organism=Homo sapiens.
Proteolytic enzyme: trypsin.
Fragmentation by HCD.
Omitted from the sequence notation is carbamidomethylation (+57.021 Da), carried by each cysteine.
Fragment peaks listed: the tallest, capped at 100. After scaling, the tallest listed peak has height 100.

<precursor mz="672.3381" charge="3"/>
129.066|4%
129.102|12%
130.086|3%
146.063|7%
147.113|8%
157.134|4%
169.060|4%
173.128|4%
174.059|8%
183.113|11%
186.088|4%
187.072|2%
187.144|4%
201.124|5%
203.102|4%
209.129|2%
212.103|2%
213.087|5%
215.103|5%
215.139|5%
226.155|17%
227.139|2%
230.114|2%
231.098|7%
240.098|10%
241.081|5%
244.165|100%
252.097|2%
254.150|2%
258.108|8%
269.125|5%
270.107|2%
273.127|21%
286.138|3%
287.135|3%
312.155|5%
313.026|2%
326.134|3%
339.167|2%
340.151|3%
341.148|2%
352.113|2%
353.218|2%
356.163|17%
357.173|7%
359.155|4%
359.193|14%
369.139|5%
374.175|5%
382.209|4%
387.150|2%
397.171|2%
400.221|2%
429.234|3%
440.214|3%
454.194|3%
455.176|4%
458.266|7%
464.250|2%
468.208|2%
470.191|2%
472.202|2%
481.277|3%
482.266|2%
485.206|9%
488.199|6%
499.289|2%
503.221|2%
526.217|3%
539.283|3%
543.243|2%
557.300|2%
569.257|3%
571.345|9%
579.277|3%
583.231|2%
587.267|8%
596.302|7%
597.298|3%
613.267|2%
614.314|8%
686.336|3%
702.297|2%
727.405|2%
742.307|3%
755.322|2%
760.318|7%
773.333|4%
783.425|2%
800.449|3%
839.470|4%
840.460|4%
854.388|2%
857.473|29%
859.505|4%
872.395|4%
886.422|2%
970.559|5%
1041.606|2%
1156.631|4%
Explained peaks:
- y2, 244.165
- y8, 857.473
- b2, 273.127
- y2-18, 226.155
- b3-18, 356.163
- y3, 359.193
- y1-18, 129.102
- internal VT-18, 183.113
- internal EQ-18, 240.098
- b4-18, 485.206
- y5, 571.345
- internal EQ, 258.108
- y1, 147.113
- b1, 174.059
- b6, 760.318
- y4, 458.266
- a1, 146.063
- internal TE, 231.098
- internal TEQE, 488.199
- internal VT, 201.124
- b3, 374.175
- internal EQE-18, 369.139
- internal DP, 213.087
- y9, 970.559
- internal GQT-18, 269.125
- internal TL, 215.139
- internal VDP, 312.155
- internal VD, 215.103
- internal GQ, 186.088
- y8-18, 839.470
- internal TEQ, 359.155
- y11, 1156.631
- internal TL-28, 187.144
- internal VT-28, 173.128
- internal TE-28, 203.102
- internal GQT, 287.135
- y7, 800.449
- y1-17, 130.086
- internal VDA, 286.138
- b6-18, 742.307
- internal TLVD, 429.234
- internal QEVD, 472.202
- internal QT-18, 212.103
- internal QT, 230.114
- internal IGQT, 400.221
- b4, 503.221
- y7-17, 783.425
- internal TEQ-18, 341.148
- internal EQE, 387.150
- y2-17, 227.139
- internal DA, 187.072
- b5-18, 613.267
Call: [Acetyl]-MVTEQEVDAIGQTLVDPK (confidence 99%)
Elemental formula: C86H143N21O32S
Theoretical neutral mass: 2013.9929 Da
Explained intensity: 74%
Neutral mass: 2013.992 Da